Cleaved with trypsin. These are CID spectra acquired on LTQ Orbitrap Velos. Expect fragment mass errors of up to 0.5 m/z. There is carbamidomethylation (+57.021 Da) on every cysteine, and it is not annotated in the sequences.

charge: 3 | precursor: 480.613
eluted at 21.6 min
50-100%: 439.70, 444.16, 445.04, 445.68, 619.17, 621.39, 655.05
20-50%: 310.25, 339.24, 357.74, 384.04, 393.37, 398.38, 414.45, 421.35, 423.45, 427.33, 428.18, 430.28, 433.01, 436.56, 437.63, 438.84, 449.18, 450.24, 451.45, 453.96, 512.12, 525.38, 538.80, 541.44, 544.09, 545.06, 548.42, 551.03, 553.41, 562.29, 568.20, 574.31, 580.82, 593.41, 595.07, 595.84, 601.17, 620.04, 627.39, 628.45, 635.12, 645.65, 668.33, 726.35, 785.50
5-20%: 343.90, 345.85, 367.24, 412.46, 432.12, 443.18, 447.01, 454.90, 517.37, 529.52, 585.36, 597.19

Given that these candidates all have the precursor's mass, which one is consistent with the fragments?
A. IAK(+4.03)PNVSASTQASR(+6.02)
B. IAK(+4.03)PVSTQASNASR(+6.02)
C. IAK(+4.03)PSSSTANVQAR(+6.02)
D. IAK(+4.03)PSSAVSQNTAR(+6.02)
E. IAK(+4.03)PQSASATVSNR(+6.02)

Candidate A. Count of matched b and y ions: 13 for A, 5 for B, 5 for C, 6 for D and 4 for E.

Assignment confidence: very high, 99%
Fragment matches:
- 339.24: y3
- 568.20: y5
- 726.35: y7
- 562.29: y11^2
- 628.45: y12^2
- 414.45: b4
- 627.39: b6
- 357.74: b7^2
- 785.50: b8
- 393.37: b8^2